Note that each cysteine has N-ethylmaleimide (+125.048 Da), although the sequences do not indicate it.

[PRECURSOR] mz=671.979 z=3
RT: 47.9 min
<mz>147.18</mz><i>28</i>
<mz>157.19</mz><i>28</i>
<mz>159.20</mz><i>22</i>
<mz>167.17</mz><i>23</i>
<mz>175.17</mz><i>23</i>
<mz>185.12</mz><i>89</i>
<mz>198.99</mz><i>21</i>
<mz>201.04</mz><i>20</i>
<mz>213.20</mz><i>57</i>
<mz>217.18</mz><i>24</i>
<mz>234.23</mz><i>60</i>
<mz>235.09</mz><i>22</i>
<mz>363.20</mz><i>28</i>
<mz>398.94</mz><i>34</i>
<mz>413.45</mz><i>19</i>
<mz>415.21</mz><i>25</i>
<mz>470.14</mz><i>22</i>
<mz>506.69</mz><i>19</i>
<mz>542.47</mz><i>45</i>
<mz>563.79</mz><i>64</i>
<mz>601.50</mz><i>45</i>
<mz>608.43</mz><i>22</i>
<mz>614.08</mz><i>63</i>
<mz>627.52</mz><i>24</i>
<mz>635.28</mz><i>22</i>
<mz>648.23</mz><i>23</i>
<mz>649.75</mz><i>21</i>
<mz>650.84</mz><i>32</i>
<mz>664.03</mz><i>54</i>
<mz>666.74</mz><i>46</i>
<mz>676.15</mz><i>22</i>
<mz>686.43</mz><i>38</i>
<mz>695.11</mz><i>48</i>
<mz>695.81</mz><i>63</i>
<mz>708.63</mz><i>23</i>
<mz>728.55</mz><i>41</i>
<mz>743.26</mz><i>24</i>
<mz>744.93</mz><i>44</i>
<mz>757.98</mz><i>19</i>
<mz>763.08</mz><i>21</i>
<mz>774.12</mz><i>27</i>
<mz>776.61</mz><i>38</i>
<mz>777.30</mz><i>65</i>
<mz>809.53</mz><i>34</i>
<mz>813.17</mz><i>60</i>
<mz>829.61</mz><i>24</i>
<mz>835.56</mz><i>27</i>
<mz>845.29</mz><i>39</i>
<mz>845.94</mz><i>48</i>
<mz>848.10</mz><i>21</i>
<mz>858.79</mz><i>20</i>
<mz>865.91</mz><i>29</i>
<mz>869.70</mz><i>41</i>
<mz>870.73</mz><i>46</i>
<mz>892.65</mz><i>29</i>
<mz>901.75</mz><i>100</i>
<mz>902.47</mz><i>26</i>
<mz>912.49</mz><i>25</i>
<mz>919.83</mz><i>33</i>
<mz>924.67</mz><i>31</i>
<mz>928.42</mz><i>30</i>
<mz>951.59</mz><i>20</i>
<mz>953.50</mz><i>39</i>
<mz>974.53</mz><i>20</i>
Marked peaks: 147.18 is y1, 234.23 is y2, 363.20 is y3, 776.61 is y12++, 845.29 is y13++, 563.79 is y13+++, 901.75 is y14++, 601.50 is y14+++, 213.20 is b2, 506.69 is b8++, 415.21 is b10+++, 777.30 is b12++, 217.18 is y2-NH3, 185.12 is a2, 695.11 is y11++ or b11++
Shortlist:
1) [Acetyl]-AVIHYRDDETM[Oxidation]YVESK - favoured, 80%
Observed mass: 2012.915 Da

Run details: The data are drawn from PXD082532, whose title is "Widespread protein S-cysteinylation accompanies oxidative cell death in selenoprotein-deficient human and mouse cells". The study covers Homo sapiens and Mus musculus. Peptides were generated by digestion with trypsin. For these measurements the instrument was Orbitrap Fusion Lumos and fragmentation was done by HCD. The fragment scans are low resolution (about ±0.5 m/z).